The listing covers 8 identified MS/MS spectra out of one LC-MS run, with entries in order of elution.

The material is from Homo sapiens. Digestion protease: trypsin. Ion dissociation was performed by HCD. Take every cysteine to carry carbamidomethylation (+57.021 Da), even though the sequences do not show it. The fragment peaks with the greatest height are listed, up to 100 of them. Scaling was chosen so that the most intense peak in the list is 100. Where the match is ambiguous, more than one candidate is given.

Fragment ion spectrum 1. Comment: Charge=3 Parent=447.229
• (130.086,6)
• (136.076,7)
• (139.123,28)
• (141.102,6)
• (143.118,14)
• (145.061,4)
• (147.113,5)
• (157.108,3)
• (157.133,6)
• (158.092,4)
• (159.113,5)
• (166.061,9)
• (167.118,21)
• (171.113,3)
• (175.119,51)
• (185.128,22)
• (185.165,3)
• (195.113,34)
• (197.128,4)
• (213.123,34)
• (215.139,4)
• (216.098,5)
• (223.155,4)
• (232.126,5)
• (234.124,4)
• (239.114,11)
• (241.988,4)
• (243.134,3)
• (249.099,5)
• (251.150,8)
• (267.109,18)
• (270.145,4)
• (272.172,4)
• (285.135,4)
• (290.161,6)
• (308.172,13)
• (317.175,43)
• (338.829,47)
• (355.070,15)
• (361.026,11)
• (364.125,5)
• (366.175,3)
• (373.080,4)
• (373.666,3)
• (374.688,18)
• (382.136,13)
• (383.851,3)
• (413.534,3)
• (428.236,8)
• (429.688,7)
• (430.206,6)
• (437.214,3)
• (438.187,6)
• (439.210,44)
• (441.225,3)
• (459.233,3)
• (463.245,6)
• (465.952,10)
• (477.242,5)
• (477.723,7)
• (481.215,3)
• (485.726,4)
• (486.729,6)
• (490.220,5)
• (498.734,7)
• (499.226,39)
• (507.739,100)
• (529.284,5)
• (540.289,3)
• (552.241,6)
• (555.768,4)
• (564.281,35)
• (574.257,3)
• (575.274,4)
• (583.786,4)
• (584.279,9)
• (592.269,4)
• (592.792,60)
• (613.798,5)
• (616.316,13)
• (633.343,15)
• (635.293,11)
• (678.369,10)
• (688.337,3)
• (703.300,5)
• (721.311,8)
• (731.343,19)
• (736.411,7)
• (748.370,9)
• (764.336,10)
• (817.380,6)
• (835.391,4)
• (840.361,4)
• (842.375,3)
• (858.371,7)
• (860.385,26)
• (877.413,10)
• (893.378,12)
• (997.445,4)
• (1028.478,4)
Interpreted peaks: 507.739 y(8)++ | 592.792 y(10)++ | 175.119 y(1)+ | 338.829 y(8)+++ | 439.210 y(7)++ | 317.175 y(5)++ | 499.226 y(8)-NH3++ | 564.281 y(9)++ | 213.123 b(2)+ | 195.113 b(2)-H2O+ | 860.385 y(7)-NH3+ | 185.128 a(2)+ | 731.343 y(6)-NH3+ | 267.109 int HE | 374.688 y(6)++ | 633.343 y(5)+ | 143.118 int GI-CO | 382.136 int HED | 616.316 y(5)-NH3+ | 308.172 y(5)-H2O++ | 239.114 int HE-CO | 877.413 y(7)+ | 584.279 y(10)-NH3++ | 748.370 y(6)+ | 251.150 int IH | 428.236 y(3)-NH3+ | 498.734 y(8)-H2O++ | 430.206 y(7)-H2O++ | 529.284 y(4)-NH3+ | 249.099 int HE-H2O | 364.125 int HED-H2O | 216.098 int TN | 583.786 y(10)-H2O++ | 158.092 y(1)-NH3+ | 555.768 y(9)-NH3++ | 223.155 int IH-CO | 997.445 y(8)-NH3+ | 459.233 int STNR | 157.108 y(1)-H2O+ | 171.113 int GI | 437.214 int GIHE | 366.175 y(6)-NH3++ | 441.225 prec-H2O+++
Proposed peptides:
- (ac)-LGIHEDSTNRR (0.99)
Cleavages seen: 7 of 10 | Observed mass: 1338.665 Da

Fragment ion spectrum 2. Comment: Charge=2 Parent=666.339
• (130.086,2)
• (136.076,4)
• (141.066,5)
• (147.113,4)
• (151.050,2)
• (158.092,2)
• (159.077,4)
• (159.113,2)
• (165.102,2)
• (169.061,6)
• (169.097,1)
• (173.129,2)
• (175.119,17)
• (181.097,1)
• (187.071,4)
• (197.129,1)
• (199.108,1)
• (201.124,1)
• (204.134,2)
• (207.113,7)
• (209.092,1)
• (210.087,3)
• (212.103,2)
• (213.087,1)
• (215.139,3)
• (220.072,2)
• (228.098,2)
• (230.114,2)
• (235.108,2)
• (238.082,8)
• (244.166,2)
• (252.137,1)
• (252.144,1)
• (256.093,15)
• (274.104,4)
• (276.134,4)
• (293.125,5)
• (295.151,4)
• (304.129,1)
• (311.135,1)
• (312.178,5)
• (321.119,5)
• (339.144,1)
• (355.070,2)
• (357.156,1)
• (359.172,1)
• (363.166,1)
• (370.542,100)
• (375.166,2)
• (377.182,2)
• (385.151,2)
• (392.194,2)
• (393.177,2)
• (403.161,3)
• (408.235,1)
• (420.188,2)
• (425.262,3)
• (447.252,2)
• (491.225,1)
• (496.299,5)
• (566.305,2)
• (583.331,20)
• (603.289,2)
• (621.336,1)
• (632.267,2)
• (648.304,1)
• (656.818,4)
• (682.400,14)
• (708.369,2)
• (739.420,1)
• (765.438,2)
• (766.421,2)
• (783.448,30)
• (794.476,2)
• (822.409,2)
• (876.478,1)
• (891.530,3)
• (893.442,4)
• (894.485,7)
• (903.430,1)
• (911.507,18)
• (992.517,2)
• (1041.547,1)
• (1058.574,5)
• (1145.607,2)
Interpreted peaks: 783.448 y(7)+ | 583.331 y(5)+ | 911.507 y(8)+ | 175.119 y(1)+ | 256.093 b(3)-H2O+ | 682.400 y(6)+ | 894.485 y(8)-NH3+ | 207.113 int SF-CO | 169.061 b(2)-H2O+ | 312.178 y(2)+ | 496.299 y(4)+ | 1058.574 y(9)+ | 295.151 y(2)-NH3+ | 159.077 a(2)+ | 274.104 b(3)+ | 276.134 int FQ | 187.071 b(2)+ | 403.161 b(4)-H2O+ | 425.262 y(3)+ | 766.421 y(7)-NH3+ | 212.103 int QT-H2O | 1145.607 y(10)+ | 235.108 int SF | 765.438 y(7)-H2O+ | 566.305 y(5)-NH3+ | 173.129 int TV-CO | 158.092 y(1)-NH3+ | 447.252 y(8)-H2O++ | 377.182 int FQT | 632.267 b(6)-H2O+ | 230.114 int QT | 201.124 int TV | 408.235 y(3)-NH3+ | 1041.547 y(9)-NH3+ | 359.172 int FQT-H2O | 363.166 int SFQ
Proposed peptides:
- (ac)-GSSFQTVSALHR (0.99)
Cleavages seen: 10 of 11 | Observed mass: 1330.663 Da

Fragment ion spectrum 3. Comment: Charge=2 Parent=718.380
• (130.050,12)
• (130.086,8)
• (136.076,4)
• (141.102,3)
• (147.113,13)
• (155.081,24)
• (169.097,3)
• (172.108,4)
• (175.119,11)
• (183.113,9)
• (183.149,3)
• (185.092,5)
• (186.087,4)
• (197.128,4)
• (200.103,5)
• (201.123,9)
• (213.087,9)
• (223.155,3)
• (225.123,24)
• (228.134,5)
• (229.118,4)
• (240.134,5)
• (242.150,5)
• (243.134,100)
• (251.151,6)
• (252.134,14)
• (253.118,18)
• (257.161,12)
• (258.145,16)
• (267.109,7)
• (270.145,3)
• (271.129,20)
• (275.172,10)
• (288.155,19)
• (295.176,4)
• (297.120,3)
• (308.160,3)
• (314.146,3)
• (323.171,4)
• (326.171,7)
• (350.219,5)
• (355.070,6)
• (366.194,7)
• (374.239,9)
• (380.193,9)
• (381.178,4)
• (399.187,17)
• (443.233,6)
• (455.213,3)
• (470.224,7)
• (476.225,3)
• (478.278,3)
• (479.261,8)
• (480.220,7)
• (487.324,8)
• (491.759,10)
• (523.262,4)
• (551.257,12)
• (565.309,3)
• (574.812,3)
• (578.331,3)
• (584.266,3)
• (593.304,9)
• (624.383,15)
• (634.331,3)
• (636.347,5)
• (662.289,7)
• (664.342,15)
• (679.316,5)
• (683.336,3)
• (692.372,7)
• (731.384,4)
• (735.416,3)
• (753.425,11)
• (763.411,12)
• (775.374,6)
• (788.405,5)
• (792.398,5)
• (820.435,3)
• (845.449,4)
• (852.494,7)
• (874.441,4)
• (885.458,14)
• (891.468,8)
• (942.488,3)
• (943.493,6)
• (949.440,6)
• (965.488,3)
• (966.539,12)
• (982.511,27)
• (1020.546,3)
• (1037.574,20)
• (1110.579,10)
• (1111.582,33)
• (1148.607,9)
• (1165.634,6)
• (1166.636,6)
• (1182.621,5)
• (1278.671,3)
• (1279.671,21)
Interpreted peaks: 243.134 a(2)+ | 271.129 b(2)+ | 1037.574 y(9)+ | 253.118 b(2)-H2O+ | 399.187 b(3)+ | 258.145 y(2)-NH3+ | 624.383 y(5)+ | 147.113 y(1)+ | 966.539 y(8)+ | 130.050 a(1)+ | 257.161 y(2)-H2O+ | 753.425 y(6)+ | 275.172 y(2)+ | 374.239 y(3)+ | 1148.607 y(10)-NH3+ | 380.193 int EHL | 487.324 y(4)+ | 479.261 int VEHL | 130.086 y(1)-NH3+ | 480.220 int NVEH | 852.494 y(7)+ | 470.224 b(4)+ | 949.440 b(8)+ | 1166.636 y(10)+ M+1 | 1165.634 y(10)+ | 350.219 int HLV | 381.178 b(3)-H2O+ | 478.278 int HLVQ | 314.146 int QAN | 735.416 y(6)-H2O+ | 683.336 b(6)+ | 1020.546 y(9)-NH3+ | 574.812 y(10)-NH3++ | 584.266 b(5)+
Proposed peptides:
- (ac)-DLQANVEHLVQK (0.99)
Cleavages seen: 10 of 11 | Observed mass: 1434.745 Da

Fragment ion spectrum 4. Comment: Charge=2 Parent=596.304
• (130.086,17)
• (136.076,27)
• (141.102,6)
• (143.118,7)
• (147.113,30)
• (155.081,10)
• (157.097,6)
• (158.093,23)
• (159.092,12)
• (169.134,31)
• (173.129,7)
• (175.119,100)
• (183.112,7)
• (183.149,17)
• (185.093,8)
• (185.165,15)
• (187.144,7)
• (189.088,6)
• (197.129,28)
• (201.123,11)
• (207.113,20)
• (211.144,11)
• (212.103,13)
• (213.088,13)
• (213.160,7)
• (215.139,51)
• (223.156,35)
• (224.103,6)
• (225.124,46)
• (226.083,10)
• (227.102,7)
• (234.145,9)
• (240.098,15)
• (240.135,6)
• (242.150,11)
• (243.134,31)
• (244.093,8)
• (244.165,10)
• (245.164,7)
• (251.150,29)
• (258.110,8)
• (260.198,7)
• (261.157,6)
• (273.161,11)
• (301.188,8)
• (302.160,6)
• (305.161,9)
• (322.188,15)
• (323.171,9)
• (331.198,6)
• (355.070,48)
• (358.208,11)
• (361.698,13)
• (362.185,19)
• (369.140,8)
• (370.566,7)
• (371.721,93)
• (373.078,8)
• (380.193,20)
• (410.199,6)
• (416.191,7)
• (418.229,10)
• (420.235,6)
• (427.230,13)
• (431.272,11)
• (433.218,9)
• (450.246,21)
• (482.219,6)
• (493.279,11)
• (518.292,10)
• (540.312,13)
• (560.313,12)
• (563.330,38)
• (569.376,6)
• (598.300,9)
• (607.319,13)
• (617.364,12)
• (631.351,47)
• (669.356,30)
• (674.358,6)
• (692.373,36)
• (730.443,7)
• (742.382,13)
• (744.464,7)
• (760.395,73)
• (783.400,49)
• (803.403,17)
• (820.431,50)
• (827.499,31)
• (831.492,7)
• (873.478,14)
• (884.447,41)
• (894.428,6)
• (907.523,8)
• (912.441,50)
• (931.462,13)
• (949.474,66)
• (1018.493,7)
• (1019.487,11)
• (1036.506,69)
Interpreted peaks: 175.119 y(1)+ | 1036.506 y(8)+ | 949.474 y(7)+ | 215.139 a(2)+ | 820.431 y(6)+ | 225.124 b(2)-H2O+ | 563.330 y(4)+ | 692.373 y(5)+ | 243.134 b(2)+ | 158.093 y(1)-NH3+ | 450.246 y(3)+ | 803.403 y(6)-NH3+ | 322.188 y(2)+ | 931.462 y(7)-H2O+ | 1019.487 y(8)-NH3+ | 433.218 y(3)-NH3+ | 305.161 y(2)-NH3+ | 1018.493 y(8)-H2O+ | 674.358 y(5)-H2O+
Proposed peptides:
- (ac)-LSEQELQFR (0.99)
Cleavages seen: 8 of 8 | Observed mass: 1190.593 Da

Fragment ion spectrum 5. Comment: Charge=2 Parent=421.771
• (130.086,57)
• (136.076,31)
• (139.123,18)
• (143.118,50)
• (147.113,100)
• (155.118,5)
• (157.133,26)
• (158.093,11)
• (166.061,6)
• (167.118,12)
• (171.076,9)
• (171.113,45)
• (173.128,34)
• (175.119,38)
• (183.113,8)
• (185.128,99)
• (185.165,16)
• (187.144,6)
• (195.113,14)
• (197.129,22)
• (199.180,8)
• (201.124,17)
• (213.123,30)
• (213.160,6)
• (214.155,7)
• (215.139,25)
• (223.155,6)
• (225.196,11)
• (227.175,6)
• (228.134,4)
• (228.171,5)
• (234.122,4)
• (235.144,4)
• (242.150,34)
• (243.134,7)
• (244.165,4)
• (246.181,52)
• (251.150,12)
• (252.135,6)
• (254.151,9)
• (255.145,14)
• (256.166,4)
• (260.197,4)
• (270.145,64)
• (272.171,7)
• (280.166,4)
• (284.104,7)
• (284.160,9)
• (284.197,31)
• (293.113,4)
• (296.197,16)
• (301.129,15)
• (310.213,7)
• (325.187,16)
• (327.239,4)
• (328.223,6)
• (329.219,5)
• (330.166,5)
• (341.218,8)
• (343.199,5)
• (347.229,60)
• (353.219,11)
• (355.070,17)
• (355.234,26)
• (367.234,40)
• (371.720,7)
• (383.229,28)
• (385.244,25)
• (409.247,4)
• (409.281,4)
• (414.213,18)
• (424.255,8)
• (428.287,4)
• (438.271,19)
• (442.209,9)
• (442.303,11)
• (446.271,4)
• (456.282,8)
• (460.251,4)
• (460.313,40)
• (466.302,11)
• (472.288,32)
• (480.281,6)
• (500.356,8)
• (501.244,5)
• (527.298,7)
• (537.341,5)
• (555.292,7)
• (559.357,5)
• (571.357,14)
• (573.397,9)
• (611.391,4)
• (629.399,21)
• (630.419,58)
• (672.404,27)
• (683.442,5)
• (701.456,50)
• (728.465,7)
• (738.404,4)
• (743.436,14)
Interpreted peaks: 147.113 y(1)+ | 185.128 a(2)+ | 270.145 b(3)+ | 347.229 y(3)+ | 630.419 y(6)+ | 130.086 y(1)-NH3+ | 246.181 y(2)+ | 143.118 int GI-CO | 701.456 y(7)+ | 171.113 int GI | 460.313 y(4)+ | 242.150 a(3)+ | 173.128 int TV-CO | 284.197 int GIL | 213.123 b(2)+ | 383.229 b(4)+ | 355.234 a(4)+ | 215.139 int LT | 385.244 int GILT | 197.129 int LT-H2O | 201.124 int TV | 195.113 b(2)-H2O+ | 442.303 y(4)-H2O+ | 573.397 y(5)+ | 183.113 int TV-H2O | 199.180 int IL-CO | 310.213 int ILT-H2O | 187.144 int LT-CO | 328.223 int ILT | 227.175 int IL | 252.135 b(3)-H2O+ | 683.442 y(7)-H2O+ | 228.171 y(2)-H2O+ | 329.219 y(3)-H2O+
Proposed peptides:
- (ac)-VAGILTVK (0.99)
Cleavages seen: 7 of 7 | Observed mass: 841.527 Da

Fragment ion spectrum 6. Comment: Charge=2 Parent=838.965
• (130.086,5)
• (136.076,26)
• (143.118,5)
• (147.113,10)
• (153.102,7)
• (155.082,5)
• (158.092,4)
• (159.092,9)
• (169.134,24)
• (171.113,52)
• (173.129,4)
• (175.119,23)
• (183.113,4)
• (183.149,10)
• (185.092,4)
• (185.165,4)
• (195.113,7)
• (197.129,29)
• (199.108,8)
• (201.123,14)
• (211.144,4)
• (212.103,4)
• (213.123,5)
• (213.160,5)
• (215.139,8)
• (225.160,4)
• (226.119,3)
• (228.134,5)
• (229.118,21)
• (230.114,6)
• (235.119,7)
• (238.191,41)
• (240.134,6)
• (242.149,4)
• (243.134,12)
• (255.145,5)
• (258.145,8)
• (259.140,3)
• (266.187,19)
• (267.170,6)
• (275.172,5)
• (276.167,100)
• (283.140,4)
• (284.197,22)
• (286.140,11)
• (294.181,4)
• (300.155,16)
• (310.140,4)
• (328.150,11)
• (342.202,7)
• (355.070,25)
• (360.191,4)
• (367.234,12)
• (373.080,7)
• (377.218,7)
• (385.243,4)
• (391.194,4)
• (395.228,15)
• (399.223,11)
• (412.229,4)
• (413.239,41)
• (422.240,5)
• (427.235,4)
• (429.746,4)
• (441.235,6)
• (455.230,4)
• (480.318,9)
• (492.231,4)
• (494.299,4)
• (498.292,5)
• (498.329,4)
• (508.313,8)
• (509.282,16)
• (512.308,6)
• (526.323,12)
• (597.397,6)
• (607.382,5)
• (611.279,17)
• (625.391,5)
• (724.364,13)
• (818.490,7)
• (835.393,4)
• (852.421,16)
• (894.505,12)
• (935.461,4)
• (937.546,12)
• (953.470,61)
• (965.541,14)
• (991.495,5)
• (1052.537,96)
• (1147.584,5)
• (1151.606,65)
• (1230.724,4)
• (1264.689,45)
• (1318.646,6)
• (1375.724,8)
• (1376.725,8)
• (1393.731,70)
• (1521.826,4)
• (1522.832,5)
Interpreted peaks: 276.167 y(2)+ | 1052.537 y(9)+ | 1393.731 y(12)+ | 1151.606 y(10)+ | 953.470 y(8)+ | 171.113 int LG | 1264.689 y(11)+ | 413.239 b(3)+ | 136.076 Imm-Y | 175.119 y(1)+ | 284.197 b(2)+ | 266.187 b(2)-H2O+ | 611.279 y(5)+ | 852.421 y(7)+ | 395.228 b(3)-H2O+ | 201.123 int VT | 724.364 y(6)+ | 526.323 b(4)+ | 243.134 int EL | 508.313 b(4)-H2O+ | 215.139 int EL-CO | 258.145 int KE | 1376.725 y(12)-H2O+ M+1 | 1375.724 y(12)-H2O+ | 342.202 int ELV | 267.170 b(2)-NH3+ | 240.134 int KE-H2O | 597.397 a(5)+ | 230.114 int TQ | 625.391 b(5)+ | 1522.832 y(13)+ M+1 | 143.118 int LG-CO | 607.382 b(5)-H2O+ | 213.160 int LV | 183.113 int VT-H2O | 185.165 int LV-CO | 242.149 int QL | 391.194 y(3)+ | 385.243 a(3)+ | 212.103 int TQ-H2O | 158.092 y(1)-NH3+ | 835.393 y(7)-NH3+ | 1521.826 y(13)+ | 173.129 int VT-CO | 935.461 y(8)-H2O+ | 498.329 a(4)+ | 259.140 y(2)-NH3+
Proposed peptides:
- (ac)-IKELVVTQLGYDTR (0.99)
Cleavages seen: 12 of 13 | Observed mass: 1675.915 Da

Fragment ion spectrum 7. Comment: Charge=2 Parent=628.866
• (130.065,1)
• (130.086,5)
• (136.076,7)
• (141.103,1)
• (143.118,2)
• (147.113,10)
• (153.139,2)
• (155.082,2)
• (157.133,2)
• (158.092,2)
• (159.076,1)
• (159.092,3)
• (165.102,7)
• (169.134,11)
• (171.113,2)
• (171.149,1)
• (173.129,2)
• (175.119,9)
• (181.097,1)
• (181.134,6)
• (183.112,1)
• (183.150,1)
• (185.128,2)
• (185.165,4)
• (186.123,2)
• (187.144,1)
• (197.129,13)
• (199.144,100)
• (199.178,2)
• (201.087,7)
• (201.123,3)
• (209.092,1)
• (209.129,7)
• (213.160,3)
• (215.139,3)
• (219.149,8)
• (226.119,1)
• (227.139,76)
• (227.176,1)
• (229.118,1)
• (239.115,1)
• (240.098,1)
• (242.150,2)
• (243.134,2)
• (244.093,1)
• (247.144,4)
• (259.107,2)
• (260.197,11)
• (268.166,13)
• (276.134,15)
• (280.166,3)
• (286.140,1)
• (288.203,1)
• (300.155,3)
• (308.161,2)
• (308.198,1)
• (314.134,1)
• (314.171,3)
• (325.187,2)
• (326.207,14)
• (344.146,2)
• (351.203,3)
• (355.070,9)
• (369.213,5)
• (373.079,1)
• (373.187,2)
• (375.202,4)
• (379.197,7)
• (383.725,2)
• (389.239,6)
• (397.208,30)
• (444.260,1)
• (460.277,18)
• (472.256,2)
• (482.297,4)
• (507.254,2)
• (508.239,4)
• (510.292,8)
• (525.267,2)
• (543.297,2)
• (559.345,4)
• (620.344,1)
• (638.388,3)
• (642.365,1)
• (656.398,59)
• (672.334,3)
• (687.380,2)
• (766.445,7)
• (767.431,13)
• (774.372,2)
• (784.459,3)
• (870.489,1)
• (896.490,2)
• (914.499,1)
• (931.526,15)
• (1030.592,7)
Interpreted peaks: 199.144 a(2)+ | 227.139 b(2)+ | 656.398 y(6)+ | 397.208 int PVAE | 460.277 y(4)+ | 931.526 y(8)+ | 276.134 int FQ | 326.207 b(3)+ | 268.166 int PVA | 197.129 int PV | 767.431 y(7)-NH3+ | 169.134 int PV-CO | 260.197 y(2)+ | 147.113 y(1)+ | 510.292 int PVAEL | 219.149 int VF-CO | 209.129 b(2)-H2O+ | 766.445 y(7)-H2O+ | 1030.592 y(9)+ | 201.087 int AE | 389.239 y(3)+ | 130.086 y(1)-NH3+ | 375.202 int VFQ | 185.165 int LV-CO | 559.345 y(5)+ | 247.144 int VF | 300.155 int VAE | 213.160 int LV | 784.459 y(7)+ | 215.139 int EL-CO | 314.171 int AEL | 638.388 y(6)-H2O+ | 171.113 int VA | 325.187 int QPV | 143.118 int VA-CO | 243.134 int EL | 472.256 int VFQP | 373.187 int FQP | 383.725 y(7)-H2O++ | 308.198 b(3)-H2O+ | 914.499 y(8)-NH3+ | 226.119 int QP
Proposed peptides:
- (ac)-ALVFQPVAELK (0.99)
Cleavages seen: 9 of 10 | Observed mass: 1255.717 Da

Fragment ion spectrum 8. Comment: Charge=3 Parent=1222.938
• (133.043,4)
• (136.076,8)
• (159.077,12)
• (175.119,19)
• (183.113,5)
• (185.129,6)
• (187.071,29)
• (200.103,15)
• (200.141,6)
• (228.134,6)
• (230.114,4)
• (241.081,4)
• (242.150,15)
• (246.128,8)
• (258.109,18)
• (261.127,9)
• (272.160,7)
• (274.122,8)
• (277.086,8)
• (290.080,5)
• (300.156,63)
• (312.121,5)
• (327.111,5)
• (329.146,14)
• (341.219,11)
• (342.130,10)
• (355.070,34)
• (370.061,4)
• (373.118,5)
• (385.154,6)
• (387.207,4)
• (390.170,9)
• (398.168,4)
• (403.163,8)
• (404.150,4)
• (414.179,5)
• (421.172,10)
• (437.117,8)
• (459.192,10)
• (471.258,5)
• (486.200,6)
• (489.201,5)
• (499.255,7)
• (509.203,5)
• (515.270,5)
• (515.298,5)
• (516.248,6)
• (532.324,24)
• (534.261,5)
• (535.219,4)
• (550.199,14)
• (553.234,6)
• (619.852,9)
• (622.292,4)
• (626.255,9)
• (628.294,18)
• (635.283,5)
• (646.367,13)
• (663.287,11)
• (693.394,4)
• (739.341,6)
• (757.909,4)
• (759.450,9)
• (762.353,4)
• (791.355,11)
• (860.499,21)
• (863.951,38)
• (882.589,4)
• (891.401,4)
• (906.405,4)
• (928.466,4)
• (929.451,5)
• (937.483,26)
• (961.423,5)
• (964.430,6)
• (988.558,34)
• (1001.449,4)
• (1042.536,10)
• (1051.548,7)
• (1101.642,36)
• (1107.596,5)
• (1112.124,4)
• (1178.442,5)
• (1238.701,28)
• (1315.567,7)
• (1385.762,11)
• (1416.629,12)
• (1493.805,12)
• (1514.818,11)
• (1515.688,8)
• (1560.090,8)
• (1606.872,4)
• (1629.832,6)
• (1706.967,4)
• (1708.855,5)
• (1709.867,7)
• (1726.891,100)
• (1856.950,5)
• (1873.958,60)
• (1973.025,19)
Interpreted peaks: 1726.891 y(14)+ | 300.156 b(3)+ | 1873.958 y(15)+ | 863.951 y(14)++ | 1101.642 y(9)+ | 988.558 y(8)+ | 187.071 b(2)+ | 1238.701 y(10)+ | 937.483 y(15)++ | 532.324 y(4)+ | 860.499 y(7)+ | 1973.025 y(16)+ | 175.119 y(1)+ | 628.294 b(6)+ | 258.109 int QE | 200.103 int AQ | 242.150 int IQ | 329.146 int AQE | 550.199 int LM(ox)EC | 646.367 y(5)+ | 159.077 a(2)+ | 1514.818 y(12)+ | 791.355 b(7)+ | 1385.762 y(11)+ | 341.219 int IQV | 342.130 int PDE | 421.172 int QEY | 1042.536 y(17)-NH3++ | 390.170 int LM(ox)E | 626.255 int PDEFH | 759.450 y(6)+ | 261.127 int LM(ox) | 619.852 y(10)++ | 136.076 Imm-Y | 277.086 int M(ox)E | 437.117 int M(ox)EC | 246.128 int CI-CO | 403.163 int ECI | 274.122 int CI | 272.160 a(3)+ | 499.255 b(5)+ | 1709.867 y(14)-NH3+ | 739.341 int PDEFHL | 553.234 int EYLM(ox) | 228.134 int QV | 185.129 int AL | 1629.832 y(13)+ | 200.141 int QV-CO | 516.248 int ECII | 385.154 int ECI-H2O | 471.258 a(5)+ | 515.298 y(4)-NH3+ | 1107.596 y(18)++ | 290.080 int EC | 489.201 int FPDE | 414.179 int EFH | 230.114 int QT | 387.207 int CII | 133.043 Imm-C(cam) | 693.394 y(11)++ | 757.909 y(12)++
Proposed peptides:
- DALAQEYLM(ox)ECIIQVFPDEFHLQTLNPFLR (0.99)
Cleavages seen: 20 of 29 | Observed mass: 3665.792 Da